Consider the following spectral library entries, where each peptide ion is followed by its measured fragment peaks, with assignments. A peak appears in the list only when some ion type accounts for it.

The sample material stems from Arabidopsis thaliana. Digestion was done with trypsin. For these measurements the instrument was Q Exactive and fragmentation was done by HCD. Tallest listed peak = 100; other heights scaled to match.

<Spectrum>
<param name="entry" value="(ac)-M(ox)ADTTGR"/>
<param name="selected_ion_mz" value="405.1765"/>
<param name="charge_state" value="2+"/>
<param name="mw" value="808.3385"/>
<x>158.093 162.058 175.121 185.092 190.053 203.102 215.115 232.139 301.647 312.120 316.160 333.187 373.177 416.223 434.236 531.252 549.261 602.290 620.299</x>
<intensity>2.8 9.4 8.2 3.5 77.1 3.1 3.1 3.7 1.8 2.1 3.6 6.0 18.3 1.9 44.4 3.1 20.1 6.6 100.0</intensity>
<ion>"y1-NH3" "a1" "y1" "int TT-H2O" "b1" "int TT" "y2-NH3" "y2" "y6-H2O^2" "b3-CH4SO" "y3-NH3" "y3" "p-CH4SO^2" "y4-H2O" "y4" "y5-H2O" "y5" "y6-H2O" "y6"</ion>
</Spectrum>
How sure: very strong, 99%